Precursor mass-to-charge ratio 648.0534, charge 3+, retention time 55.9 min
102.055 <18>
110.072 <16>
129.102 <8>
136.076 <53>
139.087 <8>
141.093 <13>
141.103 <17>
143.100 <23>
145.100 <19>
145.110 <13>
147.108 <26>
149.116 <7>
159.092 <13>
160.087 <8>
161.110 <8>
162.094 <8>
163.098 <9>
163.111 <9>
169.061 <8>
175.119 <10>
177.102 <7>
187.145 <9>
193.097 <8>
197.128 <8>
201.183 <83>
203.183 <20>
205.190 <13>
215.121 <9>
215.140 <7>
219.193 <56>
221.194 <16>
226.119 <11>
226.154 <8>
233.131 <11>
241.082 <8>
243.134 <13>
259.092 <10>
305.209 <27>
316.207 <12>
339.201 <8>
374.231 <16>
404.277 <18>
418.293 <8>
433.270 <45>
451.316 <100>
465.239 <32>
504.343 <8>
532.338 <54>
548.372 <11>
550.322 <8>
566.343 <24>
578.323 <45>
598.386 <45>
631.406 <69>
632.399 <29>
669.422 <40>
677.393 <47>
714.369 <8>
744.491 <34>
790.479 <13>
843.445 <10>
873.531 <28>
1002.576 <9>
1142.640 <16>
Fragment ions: 451.316 = y1+ +K[+304.2054], 598.386 = y2+ +F, 669.422 = y3+ +A, 433.270 = b1+ +[+304.2054]-Q, 532.338 = b2+ +V, 631.406 = b3+ +V, 744.491 = b4+ +L, 873.531 = b5+ +E, 1002.576 = b6+ +E, 1142.640 = b8-H2O+, 504.343 = a2+, 102.055 = imm E, 305.209 = cleaved tag
Potential peptides:
  [+304.2054]-QVVLEEGTIAFK[+304.2054]: near certain, 99%
Mods: an iTRAQ 8-plex tag on the N-terminus and an iTRAQ 8-plex tag on K12; Matched intensity: 36%; Backbone bonds with an ion: 9 of 11; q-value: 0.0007; Protein match: Platelet glycoprotein 4 (CD36, P16671); Order not fixed by the main ion series: G7-I9

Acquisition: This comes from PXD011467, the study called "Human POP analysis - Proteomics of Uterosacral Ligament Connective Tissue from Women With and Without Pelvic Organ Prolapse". Species of origin: Homo sapiens. Conditions of this sample: material: uterosacral ligament connective tissue. Digested with trypsin. Mass spectrometer used: Q Exactive.